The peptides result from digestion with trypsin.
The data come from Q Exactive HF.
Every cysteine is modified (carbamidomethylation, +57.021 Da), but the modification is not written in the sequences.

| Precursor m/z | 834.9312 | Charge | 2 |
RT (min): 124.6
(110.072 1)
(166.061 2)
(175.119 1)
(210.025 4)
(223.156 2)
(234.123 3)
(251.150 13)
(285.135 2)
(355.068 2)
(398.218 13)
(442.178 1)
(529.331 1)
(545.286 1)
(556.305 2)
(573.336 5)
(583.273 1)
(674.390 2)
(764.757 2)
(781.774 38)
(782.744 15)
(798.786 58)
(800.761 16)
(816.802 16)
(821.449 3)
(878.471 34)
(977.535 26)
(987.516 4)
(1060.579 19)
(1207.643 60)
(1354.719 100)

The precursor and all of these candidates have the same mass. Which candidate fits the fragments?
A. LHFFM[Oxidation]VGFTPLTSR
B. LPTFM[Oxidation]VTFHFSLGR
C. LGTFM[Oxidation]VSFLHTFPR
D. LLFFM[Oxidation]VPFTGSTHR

Option A.

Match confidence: 99%
Peak annotations: 1354.72 [y12-64], 1207.64 [y11-64], 878.47 [y8], 977.54 [y9], 1060.58 [y10-64], 251.15 [b2], 398.22 [b3], 573.34 [y5], 821.45 [y7], 223.16 [a2], 556.31 [y5-17], 674.39 [y6], 175.12 [y1], 110.07 [H immonium], 442.18 [internal FFM[Oxidation]], 545.29 [b4]